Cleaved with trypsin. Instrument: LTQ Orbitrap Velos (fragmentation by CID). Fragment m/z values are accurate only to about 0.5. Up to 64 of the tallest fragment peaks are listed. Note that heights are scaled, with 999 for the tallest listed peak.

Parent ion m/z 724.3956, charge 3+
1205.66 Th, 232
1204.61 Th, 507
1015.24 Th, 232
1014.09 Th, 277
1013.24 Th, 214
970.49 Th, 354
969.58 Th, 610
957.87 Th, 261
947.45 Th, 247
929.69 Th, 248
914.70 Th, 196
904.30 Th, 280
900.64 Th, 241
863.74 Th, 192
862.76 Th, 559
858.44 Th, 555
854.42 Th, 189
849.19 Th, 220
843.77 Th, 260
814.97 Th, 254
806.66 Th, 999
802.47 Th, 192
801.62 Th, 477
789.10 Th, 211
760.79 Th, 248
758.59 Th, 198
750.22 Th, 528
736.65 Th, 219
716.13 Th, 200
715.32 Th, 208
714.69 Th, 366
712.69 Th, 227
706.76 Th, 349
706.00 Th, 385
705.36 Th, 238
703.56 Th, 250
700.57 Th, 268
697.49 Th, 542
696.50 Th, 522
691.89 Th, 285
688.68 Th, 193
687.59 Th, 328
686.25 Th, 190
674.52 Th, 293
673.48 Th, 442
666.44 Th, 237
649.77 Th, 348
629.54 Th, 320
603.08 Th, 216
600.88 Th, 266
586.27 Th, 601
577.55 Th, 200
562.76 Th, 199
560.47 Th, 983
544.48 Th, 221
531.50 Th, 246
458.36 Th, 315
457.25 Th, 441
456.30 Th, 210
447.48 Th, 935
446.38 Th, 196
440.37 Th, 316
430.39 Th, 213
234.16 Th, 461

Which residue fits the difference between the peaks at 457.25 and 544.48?
Taking the difference yields 87.23, in agreement with serine (S), residue mass 87.03.

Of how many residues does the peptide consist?
Peptide length = 21 residues.

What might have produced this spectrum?
1. AASNLSGLSLQEAQQILNVSK, probability 99%

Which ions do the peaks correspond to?
234.16 → y2
430.39 → y4-NH3
447.48 → y4
457.25 → b5
544.48 → b6
560.47 → y5
577.55 → b12-H2O++
586.27 → b12++
629.54 → y11++
673.48 → y6
686.25 → y12++ or b14++
696.50 → b8-H2O
714.69 → b8
750.22 → b15++
801.62 → y7
802.47 → y7 13C
806.66 → b16++
849.19 → y16-H2O++
858.44 → y16++
914.70 → b10 or y17++
929.69 → y8
969.58 → b19++
1013.24 → b20++